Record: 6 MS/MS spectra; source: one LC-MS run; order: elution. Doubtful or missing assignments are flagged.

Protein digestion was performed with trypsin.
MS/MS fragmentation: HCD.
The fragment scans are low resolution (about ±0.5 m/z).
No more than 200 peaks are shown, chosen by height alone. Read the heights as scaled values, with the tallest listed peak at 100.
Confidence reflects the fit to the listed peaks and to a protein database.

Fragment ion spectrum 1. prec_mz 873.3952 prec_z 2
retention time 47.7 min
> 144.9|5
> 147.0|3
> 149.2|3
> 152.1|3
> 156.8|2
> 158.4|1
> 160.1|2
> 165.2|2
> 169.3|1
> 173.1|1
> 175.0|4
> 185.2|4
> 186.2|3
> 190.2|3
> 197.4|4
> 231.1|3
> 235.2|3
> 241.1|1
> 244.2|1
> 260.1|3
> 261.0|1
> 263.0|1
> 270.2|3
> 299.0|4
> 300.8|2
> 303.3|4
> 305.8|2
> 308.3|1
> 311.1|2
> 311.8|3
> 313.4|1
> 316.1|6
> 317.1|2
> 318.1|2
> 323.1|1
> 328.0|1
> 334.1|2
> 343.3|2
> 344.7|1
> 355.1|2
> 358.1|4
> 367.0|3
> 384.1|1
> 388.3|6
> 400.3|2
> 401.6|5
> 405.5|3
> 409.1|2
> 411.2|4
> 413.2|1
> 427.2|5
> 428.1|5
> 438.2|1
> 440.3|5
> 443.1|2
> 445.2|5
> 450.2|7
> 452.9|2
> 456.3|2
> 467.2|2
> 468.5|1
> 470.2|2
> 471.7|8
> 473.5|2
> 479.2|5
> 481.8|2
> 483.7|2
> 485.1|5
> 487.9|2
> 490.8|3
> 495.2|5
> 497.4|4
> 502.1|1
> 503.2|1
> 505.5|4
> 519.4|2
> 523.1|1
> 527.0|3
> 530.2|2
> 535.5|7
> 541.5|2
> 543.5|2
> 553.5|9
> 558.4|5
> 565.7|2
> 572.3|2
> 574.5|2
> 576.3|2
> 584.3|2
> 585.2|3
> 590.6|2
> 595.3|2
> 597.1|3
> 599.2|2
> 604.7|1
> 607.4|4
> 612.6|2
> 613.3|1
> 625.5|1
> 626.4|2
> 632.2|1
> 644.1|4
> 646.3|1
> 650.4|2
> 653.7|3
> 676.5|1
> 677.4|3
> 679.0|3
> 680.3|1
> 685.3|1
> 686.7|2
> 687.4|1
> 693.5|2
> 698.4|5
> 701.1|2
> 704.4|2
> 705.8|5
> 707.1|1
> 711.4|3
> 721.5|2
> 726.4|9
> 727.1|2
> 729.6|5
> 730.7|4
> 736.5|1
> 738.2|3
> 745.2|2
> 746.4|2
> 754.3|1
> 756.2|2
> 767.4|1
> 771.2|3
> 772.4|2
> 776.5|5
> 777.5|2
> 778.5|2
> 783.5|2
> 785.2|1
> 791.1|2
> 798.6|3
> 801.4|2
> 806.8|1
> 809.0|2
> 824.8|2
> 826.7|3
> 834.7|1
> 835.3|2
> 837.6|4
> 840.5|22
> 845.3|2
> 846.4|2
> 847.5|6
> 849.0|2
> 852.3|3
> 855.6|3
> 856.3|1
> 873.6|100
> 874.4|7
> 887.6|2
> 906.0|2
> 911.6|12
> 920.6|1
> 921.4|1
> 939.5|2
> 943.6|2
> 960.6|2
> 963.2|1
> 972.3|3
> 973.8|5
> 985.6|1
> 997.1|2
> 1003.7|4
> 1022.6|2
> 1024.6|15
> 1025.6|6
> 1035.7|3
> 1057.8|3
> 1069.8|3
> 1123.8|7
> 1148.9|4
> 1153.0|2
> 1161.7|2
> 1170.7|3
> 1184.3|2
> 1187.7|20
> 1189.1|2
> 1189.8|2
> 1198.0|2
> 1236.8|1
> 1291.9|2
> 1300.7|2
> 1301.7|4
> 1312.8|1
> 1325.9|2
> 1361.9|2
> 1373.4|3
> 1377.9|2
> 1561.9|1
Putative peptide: SGDGQIYLAGGTESM(ox)SR as its M+1 isotope - secure
Monoisotopic mass: 1743.7734 Da
What each peak is:
625.5	y5
726.4	y6
783.5	y7
840.5	y8
911.6	y9
456.3	y9++
1024.6	y10
1187.7	y11
1300.7	y12
260.1	b3
445.2	b5
558.4	b6
721.5	b7
244.2	y2-H2O
607.4	y5-H2O
427.2	b5-H2O
704.4	b7-NH3
887.6	b9-H2O
693.5	a7
1025.6	y10 isotope

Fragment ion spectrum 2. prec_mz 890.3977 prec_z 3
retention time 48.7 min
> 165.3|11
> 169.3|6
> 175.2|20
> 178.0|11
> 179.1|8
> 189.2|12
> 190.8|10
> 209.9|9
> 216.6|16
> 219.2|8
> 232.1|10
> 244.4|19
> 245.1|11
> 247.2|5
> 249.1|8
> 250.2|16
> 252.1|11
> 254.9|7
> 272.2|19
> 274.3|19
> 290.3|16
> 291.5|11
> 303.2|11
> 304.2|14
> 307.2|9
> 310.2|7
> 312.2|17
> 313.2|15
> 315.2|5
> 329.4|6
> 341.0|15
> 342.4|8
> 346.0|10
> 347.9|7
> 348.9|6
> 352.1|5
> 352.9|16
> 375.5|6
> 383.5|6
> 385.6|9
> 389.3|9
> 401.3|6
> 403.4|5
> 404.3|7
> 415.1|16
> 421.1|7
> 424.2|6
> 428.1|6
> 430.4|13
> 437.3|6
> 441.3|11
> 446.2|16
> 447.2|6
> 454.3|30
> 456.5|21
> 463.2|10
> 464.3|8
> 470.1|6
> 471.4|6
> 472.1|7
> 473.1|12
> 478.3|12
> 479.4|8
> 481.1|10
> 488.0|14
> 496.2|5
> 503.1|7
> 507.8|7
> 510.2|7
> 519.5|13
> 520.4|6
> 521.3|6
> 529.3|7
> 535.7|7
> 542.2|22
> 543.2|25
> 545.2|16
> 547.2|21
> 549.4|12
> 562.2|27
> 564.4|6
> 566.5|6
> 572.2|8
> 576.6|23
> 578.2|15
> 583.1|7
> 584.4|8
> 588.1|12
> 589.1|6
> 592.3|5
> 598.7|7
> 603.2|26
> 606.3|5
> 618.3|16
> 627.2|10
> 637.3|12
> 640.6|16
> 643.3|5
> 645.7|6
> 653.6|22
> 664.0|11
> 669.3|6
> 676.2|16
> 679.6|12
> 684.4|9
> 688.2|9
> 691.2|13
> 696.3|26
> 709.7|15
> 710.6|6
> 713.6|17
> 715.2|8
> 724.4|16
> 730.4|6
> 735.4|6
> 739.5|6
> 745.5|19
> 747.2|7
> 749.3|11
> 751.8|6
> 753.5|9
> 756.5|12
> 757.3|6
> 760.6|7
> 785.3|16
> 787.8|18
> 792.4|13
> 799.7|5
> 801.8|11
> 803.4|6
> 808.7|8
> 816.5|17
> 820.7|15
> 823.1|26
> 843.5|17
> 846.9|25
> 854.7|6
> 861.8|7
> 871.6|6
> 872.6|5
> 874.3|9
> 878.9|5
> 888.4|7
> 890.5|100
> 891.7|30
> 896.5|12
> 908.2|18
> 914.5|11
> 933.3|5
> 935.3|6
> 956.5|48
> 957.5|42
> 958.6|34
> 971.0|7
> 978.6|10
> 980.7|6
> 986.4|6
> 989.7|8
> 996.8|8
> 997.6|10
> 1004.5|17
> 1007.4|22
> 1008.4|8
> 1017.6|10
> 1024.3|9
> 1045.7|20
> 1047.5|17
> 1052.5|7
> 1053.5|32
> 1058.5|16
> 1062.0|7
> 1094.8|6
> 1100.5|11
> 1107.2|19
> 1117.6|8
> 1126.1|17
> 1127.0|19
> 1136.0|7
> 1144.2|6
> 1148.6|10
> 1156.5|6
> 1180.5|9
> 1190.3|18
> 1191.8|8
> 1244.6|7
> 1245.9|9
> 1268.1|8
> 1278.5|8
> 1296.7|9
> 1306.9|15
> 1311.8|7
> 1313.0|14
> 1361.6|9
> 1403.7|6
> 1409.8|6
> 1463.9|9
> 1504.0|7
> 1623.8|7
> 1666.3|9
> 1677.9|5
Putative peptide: AAFQEQTTSNYQNNDPNTGFQHR as its M+1 isotope - probable
Monoisotopic mass: 2667.1698 Da
What each peak is:
175.2	y1
312.2	y2
745.5	y6
956.5	y8
997.6	y17++
1126.1	y19++
1190.3	y20++
290.3	b3
547.2	b5
529.3	b5-H2O
896.5	y15++ or b16-H2O++

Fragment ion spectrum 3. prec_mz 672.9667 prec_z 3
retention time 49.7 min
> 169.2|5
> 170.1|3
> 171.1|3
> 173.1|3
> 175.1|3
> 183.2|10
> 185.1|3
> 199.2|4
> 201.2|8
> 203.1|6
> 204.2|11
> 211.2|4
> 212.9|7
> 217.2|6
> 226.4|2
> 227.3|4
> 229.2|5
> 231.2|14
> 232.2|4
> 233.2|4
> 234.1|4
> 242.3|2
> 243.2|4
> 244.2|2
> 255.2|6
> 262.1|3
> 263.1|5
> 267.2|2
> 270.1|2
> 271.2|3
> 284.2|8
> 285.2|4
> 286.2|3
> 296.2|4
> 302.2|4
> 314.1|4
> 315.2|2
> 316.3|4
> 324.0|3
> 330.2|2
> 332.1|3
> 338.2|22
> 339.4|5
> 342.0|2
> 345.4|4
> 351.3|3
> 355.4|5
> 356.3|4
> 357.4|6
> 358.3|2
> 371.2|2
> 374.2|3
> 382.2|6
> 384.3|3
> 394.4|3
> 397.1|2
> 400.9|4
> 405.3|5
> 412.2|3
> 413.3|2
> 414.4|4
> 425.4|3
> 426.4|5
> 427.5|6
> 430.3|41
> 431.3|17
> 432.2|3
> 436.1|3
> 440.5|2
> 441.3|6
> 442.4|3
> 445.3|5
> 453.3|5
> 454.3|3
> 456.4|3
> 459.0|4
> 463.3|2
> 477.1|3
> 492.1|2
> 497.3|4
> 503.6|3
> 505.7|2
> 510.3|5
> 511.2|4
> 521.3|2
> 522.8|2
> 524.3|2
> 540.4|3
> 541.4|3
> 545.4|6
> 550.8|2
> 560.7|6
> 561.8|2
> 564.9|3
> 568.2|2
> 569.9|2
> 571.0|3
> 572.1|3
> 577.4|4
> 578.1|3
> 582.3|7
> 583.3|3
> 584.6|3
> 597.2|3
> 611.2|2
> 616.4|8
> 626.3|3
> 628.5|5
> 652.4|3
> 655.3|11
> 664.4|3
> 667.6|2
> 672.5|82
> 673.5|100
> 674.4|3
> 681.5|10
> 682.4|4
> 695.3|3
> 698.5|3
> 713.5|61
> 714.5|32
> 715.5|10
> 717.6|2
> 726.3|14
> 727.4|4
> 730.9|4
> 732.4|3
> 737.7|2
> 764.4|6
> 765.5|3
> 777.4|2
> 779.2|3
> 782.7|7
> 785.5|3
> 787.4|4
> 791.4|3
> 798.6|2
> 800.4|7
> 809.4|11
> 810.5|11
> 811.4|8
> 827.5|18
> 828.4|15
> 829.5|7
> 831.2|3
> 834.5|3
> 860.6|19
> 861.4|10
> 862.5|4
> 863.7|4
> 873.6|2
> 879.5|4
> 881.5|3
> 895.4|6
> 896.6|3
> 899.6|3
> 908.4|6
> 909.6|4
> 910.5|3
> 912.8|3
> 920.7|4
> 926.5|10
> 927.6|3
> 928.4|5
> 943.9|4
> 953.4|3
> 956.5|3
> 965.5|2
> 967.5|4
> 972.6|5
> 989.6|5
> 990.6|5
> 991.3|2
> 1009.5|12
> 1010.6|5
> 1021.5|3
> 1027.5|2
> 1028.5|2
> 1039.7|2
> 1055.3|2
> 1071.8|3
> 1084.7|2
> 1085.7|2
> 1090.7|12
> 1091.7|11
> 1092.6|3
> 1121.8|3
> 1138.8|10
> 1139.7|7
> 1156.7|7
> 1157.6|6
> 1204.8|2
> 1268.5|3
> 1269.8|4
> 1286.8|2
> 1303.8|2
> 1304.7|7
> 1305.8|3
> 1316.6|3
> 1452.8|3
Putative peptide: GTHEDGETVTEFPADPEGK as its M+1 isotope - secure
Monoisotopic mass: 2014.8756 Da
What each peak is:
204.2	y2
430.3	y4
545.4	y5
616.4	y6
713.5	y7
357.4	y7++
860.6	y8
989.6	y9
1090.7	y10
296.2	b3
540.4	b5
726.3	b7
827.5	b8
926.5	b9
1156.7	b11
809.4	b8-H2O
1009.5	b10-H2O
431.3	y4 isotope
714.5	y7 isotope
727.4	b7 isotope
861.4	y8 isotope
927.6	b9 isotope
1010.6	b10-H2O isotope
1157.6	b11 isotope

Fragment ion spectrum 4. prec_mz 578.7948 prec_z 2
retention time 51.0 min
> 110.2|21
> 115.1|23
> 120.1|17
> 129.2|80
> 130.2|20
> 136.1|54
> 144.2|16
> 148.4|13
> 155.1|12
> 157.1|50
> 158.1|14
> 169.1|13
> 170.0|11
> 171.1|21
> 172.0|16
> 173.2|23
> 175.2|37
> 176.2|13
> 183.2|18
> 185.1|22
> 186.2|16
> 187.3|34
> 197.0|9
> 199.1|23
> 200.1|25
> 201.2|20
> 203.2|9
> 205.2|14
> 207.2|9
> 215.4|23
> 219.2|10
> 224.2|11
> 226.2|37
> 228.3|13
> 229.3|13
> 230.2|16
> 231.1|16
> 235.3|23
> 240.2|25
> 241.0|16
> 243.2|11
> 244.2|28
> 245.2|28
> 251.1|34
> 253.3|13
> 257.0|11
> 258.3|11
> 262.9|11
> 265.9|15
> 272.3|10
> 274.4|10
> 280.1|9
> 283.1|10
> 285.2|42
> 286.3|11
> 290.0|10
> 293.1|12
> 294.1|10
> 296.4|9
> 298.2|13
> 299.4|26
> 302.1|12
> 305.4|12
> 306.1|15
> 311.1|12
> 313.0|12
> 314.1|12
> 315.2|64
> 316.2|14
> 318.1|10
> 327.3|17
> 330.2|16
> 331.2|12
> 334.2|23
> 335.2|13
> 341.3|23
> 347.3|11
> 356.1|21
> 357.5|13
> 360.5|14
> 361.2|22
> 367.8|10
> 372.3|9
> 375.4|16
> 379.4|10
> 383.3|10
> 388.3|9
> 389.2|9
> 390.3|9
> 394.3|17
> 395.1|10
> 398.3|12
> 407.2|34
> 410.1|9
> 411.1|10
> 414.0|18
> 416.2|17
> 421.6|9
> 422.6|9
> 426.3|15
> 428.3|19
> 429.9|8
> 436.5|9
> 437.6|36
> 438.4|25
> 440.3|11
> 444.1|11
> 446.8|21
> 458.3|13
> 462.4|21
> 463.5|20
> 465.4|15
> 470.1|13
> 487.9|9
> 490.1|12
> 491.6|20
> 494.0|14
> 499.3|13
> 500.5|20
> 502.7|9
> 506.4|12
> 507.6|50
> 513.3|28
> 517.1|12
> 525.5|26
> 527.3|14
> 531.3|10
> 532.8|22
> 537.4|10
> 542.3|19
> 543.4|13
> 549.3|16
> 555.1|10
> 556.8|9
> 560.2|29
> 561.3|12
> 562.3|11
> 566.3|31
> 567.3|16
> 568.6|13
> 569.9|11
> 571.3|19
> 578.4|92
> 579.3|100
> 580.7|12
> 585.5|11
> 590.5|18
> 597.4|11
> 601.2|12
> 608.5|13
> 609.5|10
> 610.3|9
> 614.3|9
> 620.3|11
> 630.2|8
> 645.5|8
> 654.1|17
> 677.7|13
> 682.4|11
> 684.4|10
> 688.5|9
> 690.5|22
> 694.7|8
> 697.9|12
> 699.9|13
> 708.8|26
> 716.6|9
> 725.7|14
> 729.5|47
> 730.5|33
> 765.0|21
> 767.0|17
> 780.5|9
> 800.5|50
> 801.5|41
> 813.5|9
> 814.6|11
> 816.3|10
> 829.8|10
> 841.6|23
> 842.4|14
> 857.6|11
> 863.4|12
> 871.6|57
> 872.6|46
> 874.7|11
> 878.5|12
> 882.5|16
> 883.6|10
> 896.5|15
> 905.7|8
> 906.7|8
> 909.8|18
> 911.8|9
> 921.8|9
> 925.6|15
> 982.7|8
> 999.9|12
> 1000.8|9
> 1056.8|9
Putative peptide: GVQAAYEYVR as its M+1 isotope - secure
Monoisotopic mass: 1154.5720 Da
What each peak is:
175.2	y1
274.4	y2
566.3	y4
729.5	y5
800.5	y6
871.6	y7
157.1	b2
285.2	b3
590.5	b6
882.5	b8
129.2	a2
136.1	imm Y
883.6	b8 isotope

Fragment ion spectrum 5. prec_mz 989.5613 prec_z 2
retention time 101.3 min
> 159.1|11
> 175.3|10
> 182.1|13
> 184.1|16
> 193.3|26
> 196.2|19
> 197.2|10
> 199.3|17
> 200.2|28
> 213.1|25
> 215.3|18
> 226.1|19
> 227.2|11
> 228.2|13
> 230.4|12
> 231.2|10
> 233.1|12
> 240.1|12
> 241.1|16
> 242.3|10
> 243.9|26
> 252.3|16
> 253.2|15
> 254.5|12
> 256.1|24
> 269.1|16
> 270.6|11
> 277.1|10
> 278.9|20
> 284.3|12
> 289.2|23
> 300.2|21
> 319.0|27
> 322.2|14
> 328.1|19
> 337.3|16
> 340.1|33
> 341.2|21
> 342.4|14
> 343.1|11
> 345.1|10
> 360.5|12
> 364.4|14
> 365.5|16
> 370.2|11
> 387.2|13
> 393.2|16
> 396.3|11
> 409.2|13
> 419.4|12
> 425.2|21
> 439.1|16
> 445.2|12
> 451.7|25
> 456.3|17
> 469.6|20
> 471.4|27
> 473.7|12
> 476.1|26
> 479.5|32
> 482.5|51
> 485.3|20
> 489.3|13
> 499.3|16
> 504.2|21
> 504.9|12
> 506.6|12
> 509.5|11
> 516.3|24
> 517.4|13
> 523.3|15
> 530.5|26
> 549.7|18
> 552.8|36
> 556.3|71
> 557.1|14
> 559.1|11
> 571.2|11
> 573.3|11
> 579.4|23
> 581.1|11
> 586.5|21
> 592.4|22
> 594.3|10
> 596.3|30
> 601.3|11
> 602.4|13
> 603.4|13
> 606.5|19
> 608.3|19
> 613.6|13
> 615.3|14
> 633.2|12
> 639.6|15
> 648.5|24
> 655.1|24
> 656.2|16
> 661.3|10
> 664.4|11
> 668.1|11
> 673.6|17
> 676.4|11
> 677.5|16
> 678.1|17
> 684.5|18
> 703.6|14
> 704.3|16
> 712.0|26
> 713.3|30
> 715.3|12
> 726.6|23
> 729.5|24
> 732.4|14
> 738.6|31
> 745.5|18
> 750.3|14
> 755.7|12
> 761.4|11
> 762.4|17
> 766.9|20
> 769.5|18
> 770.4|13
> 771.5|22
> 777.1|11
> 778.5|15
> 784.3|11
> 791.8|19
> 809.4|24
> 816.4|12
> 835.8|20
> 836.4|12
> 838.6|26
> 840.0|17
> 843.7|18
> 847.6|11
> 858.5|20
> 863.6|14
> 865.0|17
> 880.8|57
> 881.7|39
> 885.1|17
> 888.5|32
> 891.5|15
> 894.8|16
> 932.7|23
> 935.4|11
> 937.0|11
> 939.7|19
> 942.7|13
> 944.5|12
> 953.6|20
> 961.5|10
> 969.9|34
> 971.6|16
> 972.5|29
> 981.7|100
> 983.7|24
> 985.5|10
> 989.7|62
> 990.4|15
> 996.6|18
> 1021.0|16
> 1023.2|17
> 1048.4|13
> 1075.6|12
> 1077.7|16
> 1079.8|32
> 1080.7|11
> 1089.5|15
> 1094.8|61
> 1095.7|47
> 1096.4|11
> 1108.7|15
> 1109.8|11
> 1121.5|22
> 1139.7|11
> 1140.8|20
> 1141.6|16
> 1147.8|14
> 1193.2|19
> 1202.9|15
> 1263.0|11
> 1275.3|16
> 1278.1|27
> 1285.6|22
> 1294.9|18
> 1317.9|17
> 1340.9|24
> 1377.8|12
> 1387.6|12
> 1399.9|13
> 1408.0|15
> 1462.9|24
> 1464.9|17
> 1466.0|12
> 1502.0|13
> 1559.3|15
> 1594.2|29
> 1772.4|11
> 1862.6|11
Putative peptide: AALEGAGLTVITPNLPGLGGR as its M+1 isotope - secure
Monoisotopic mass: 1976.1055 Da
What each peak is:
175.3	y1
289.2	y3
556.3	y6
880.8	y9
981.7	y10
1094.8	y11
1294.9	y13
1408.0	y14
1464.9	y15
256.1	b3
996.6	b11
482.5	y10-H2O++
1079.8	b12-H2O
1502.0	b16-NH3
228.2	a3
485.3	a6
881.7	y9 isotope
1080.7	b12-H2O isotope
1095.7	y11 isotope
1466.0	y15 isotope

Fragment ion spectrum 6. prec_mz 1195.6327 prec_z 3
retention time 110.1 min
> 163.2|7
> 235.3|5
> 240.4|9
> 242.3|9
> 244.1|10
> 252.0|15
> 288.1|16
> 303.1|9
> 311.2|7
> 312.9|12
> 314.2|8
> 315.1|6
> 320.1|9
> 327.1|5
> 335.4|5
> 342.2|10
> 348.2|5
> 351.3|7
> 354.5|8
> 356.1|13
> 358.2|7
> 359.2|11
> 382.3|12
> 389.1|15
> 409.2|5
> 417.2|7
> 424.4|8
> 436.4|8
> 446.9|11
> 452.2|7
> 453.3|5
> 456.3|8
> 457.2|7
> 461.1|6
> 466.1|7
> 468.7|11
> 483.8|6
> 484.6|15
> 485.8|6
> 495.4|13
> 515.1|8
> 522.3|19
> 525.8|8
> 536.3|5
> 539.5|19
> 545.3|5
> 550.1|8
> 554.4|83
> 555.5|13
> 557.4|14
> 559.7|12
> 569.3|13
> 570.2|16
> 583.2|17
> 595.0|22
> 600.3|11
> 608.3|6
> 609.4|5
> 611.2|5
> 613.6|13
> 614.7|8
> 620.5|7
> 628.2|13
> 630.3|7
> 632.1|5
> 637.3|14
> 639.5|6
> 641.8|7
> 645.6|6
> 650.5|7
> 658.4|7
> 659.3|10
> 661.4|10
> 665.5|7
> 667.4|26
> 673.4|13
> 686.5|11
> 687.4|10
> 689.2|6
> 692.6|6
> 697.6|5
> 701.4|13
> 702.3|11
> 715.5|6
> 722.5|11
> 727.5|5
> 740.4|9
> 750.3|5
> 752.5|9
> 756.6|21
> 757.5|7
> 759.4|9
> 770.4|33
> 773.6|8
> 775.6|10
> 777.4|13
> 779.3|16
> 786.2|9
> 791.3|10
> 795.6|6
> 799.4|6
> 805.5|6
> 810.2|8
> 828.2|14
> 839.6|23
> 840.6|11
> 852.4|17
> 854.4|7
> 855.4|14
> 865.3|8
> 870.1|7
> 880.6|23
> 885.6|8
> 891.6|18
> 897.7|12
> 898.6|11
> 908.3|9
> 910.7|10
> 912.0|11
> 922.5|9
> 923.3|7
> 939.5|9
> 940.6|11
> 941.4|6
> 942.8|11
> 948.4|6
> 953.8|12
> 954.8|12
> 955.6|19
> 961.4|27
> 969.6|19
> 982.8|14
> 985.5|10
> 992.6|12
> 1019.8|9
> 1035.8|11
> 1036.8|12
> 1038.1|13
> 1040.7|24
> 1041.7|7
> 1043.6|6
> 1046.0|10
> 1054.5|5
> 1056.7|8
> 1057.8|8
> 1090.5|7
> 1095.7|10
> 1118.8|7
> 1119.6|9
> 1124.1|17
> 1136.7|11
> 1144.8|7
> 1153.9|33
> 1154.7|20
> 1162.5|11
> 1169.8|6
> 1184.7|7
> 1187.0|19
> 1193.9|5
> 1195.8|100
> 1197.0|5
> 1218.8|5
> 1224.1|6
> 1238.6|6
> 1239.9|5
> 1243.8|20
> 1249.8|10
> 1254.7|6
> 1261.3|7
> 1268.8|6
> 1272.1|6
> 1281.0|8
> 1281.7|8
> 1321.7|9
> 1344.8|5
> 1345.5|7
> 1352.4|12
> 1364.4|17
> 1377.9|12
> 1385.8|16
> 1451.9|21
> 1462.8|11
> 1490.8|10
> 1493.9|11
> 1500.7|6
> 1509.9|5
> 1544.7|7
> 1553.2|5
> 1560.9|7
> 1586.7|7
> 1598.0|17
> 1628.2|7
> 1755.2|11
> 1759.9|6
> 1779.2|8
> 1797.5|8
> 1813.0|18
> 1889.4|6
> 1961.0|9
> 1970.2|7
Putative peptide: unidentified